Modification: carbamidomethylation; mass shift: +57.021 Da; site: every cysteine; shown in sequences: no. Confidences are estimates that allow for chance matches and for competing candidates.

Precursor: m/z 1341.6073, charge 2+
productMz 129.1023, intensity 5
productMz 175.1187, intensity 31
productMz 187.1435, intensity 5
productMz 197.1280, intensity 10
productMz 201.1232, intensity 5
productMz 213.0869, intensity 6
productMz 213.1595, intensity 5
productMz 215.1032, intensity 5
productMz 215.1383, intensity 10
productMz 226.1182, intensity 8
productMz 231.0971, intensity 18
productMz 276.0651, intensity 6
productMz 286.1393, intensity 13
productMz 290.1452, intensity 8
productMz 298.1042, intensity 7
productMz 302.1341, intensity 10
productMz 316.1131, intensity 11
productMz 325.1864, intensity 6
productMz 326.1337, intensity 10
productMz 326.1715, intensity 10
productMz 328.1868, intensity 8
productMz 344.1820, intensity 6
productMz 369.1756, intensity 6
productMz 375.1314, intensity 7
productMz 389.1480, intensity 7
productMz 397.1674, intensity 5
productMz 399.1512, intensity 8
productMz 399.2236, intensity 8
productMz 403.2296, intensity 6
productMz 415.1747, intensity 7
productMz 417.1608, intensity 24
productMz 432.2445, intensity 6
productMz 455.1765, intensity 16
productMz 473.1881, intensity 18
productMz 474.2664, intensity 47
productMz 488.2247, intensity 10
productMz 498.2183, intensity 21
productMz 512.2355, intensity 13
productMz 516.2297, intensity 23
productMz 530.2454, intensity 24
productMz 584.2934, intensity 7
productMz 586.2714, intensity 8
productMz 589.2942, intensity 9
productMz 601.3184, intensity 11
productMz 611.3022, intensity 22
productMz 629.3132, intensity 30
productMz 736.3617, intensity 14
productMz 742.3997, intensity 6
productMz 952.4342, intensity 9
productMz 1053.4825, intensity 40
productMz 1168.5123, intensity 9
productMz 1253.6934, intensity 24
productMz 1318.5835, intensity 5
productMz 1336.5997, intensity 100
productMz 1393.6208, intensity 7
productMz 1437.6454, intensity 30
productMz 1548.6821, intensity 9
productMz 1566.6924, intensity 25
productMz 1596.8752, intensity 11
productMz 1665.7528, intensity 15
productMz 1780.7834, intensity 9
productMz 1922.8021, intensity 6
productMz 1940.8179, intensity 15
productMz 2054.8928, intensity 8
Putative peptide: ITEADVICDVETPADTSEFDALDR [0.99]
Mods: only the fixed ones
Calculated mass: 2681.2014 Da
Bonds covered: 19 of 23
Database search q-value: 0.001
Peak labels: {"y12": 1336.5997, "y4": 474.2664, "y9": 1053.4825, "y1": 175.1187, "y13": 1437.6454, "b6": 629.3132, "y14": 1566.6924, "b5": 530.2454, "internal TEAD": 417.1608, "b6-18": 611.3022, "internal TE": 231.0971, "y17": 1940.8179, "y15": 1665.7528, "y6": 736.3617, "b5-18": 512.2355, "internal ADV": 286.1393, "internal EAD": 316.1131, "a6": 601.3184, "b3-18": 326.1715, "internal TEA": 302.1341, "b2-18": 197.1280, "b2": 215.1383, "y5": 589.2942, "y14-18": 1548.6821, "y10": 1168.5123, "y16": 1780.7834, "y8": 952.4342, "internal DVI": 328.1868, "internal ADVI": 399.2236, "y2": 290.1452, "internal EAD-18": 298.1042, "internal ICD": 389.1480, "internal CDV": 375.1314, "y17-18": 1922.8021, "b7": 742.3997, "y3": 403.2296, "internal CD": 276.0651, "internal TE-18": 213.0869, "b3": 344.1820, "internal VI": 213.1595, "internal DV": 215.1032, "y12-18": 1318.5835, "a2": 187.1435}

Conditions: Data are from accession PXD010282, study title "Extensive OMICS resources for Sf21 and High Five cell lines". Species in the dataset: Spodoptera frugiperda and Trichoplusia ni. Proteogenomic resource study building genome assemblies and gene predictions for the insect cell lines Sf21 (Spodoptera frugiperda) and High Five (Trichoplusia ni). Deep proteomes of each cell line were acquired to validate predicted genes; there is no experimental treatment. Enzyme: trypsin. Processing: isotope clusters collapsed and converted to charge 1; other peaks left as measured.